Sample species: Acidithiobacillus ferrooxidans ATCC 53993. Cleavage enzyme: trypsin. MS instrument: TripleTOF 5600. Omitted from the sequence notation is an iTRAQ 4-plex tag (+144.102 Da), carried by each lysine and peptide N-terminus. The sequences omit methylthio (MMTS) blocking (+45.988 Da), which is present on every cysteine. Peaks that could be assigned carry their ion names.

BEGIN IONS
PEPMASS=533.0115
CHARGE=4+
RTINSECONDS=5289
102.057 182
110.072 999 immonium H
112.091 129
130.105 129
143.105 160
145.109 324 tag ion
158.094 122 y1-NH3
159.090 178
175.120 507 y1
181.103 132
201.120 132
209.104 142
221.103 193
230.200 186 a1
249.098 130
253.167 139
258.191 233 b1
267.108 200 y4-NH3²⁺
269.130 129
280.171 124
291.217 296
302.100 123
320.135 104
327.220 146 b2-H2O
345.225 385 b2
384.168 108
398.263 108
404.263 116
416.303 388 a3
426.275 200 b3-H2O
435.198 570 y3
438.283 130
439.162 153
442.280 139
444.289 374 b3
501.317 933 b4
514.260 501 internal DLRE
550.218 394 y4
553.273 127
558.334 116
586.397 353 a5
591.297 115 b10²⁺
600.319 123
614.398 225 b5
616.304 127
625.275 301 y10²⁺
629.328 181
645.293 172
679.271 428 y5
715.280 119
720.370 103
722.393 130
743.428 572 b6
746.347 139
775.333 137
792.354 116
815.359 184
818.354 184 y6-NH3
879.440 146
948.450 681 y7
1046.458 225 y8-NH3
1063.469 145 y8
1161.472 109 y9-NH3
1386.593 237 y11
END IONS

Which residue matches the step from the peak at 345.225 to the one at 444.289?
A residue mass of 99.068, that of valine (V), matches the observed gap of 99.064.

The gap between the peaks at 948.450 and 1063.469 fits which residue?
That is a gap of 115.019, so it matches aspartate (D) (residue mass 115.027).

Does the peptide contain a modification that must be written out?
None to report.

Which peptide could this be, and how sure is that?
ISVGLEHADDLREDMER - very strong

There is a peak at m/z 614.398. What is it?
Peak m/z 614.398 -> b5: the first 5 residues (ISVGL), charge 1+.

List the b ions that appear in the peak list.
b1, b2, b3, b4, b5, b6 and b10.